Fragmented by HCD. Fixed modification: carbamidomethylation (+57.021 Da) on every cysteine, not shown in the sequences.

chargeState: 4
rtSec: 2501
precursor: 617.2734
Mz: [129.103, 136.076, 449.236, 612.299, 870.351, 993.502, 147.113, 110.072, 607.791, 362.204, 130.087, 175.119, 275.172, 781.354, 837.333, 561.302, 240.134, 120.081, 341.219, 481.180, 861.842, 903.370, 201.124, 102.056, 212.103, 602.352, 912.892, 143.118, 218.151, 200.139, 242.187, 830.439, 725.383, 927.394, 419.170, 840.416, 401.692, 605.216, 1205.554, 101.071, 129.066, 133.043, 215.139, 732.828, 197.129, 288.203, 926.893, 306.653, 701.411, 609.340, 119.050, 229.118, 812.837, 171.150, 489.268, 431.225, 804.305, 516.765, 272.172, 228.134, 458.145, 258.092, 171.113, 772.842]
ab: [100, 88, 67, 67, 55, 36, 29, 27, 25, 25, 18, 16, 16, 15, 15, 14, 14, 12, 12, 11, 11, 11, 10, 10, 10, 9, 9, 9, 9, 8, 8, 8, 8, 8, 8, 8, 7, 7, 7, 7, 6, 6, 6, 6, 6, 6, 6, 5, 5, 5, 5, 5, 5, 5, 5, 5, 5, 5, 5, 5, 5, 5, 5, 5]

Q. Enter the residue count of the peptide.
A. A total of 21 residues.

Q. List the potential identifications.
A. CVVEKECPCVHNNDLYSSGAK (90%)

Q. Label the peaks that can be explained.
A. internal GA-CO at 101.071 | imm. E at 102.056 | imm. H at 110.072 | internal GA at 129.066 | y1-H2O at 129.103 | y1-NH3 at 130.087 | a1 at 133.043 | imm. Y at 136.076 | y1 at 147.113 | y2-H2O at 200.139 | y2-NH3 at 201.124 | y2 at 218.151 | internal VE at 229.118 | internal CP at 258.092 | y3 at 275.172 | y6^2 at 306.653 | y4 at 362.204 | y5-H2O at 431.225 | y5 at 449.236 | internal HNND at 481.180 | y6 at 612.299 | y7 at 725.383 | y13^2 at 732.828 | y14-NH3^2 at 772.842 | y14^2 at 781.354 | y8 at 840.416 | y11 at 1205.554

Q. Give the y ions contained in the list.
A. y1, y2, y3, y4, y5, y6, y7, y8, y11, y13 and y14.

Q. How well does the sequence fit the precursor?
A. Calculated m/z 617.2766 implies an error of -5.2 ppm.

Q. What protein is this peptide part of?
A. Mucin-2 (MUC2, Q02817), residues 814 to 834.

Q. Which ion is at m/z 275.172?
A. The peak at m/z 275.172 is y3: the last 3 residues (GAK), charge 1+.